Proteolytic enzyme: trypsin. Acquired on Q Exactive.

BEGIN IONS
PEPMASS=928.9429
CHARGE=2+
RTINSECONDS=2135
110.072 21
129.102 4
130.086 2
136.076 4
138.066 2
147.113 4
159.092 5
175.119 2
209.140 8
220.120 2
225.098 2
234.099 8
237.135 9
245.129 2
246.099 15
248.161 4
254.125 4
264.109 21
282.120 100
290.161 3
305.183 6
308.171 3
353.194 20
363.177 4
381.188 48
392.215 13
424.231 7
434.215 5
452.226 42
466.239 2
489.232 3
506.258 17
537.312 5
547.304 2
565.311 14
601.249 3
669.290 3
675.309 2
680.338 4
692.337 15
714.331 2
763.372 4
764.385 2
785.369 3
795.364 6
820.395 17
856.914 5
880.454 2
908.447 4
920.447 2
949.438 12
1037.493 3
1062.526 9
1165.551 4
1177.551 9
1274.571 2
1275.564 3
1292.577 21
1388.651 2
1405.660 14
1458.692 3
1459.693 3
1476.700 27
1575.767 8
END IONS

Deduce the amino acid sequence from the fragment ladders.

The neutral mass of the precursor (m/z 928.9429, 2+) is 1855.871 Da.

y series from the C-terminal end, starting value H2O + H+ (19.018):
y1 147.113: +128.095 = K
y2 248.161: +101.048 = T
y3 305.183: +57.022 = G
y4 392.215: +87.032 = S
y5 506.258: +114.043 = N
y6 692.337: +186.079 = W
y7 763.372: +71.035 = A
y8 820.395: +57.023 = G
y9 949.438: +129.043 = E
y10 1062.526: +113.088 = L/I
y11 1177.551: +115.025 = D
y12 1292.577: +115.026 = D
y13 1405.660: +113.083 = L/I
y14 1476.700: +71.040 = A
y15 1575.767: +99.067 = V
Mass difference, last y ion to MH+: 281.11 = a gap that this step does not resolve

The b series goes from the N-terminus, and its starting value is a proton (1.007):
b? 282.120: +281.113 = a gap that this step does not resolve
b? 381.188: +99.068 = V
b? 452.226: +71.038 = A
b? 565.311: +113.085 = L/I
b? 680.338: +115.027 = D
b? 795.364: +115.026 = D
b? 908.447: +113.083 = L/I
b? 1037.493: +129.046 = E
b? 1165.551: +128.058 = a mass that would fit Q, or A + G

So far the sequence reads [281.113 Da]VALDDLEGAWNSGTK, with masses in place of the unread parts. I and L are not distinguished.

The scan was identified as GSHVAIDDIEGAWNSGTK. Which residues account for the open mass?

GSH accounts for the 281.113 gap (calc. 281.112).
Total: 1855.870 Da calculated, 1855.871 Da from the precursor.

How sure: 99%
What each peak is: 147.113 y1, 248.161 y2, 305.183 y3, 392.215 y4, 506.258 y5, 692.337 y6, 763.372 y7, 820.395 y8, 949.438 y9, 1062.526 y10, 1177.551 y11, 1292.577 y12, 1405.660 y13, 1476.700 y14, 1575.767 y15, 856.914 y16²⁺, 282.120 b3, 381.188 b4, 452.226 b5, 565.311 b6, 680.338 b7, 795.364 b8, 908.447 b9, 1037.493 b10, 1165.551 b12, 129.102 y1-H2O, 130.086 y1-NH3, 489.232 y5-NH3, 675.309 y6-NH3, 1274.571 y12-H2O, 1458.692 y14-H2O, 264.109 b3-H2O, 363.177 b4-H2O, 434.215 b5-H2O, 547.304 b6-H2O, 254.125 a3, 353.194 a4, 424.231 a5, 537.312 a6, 880.454 a9, 209.140 internal HV-CO, 225.098 internal SH, 237.135 internal HV, 308.171 internal HVA, 110.072 H immonium, 159.092 W immonium, 1275.564 y12-H2O iso1, 1459.693 y14-H2O iso1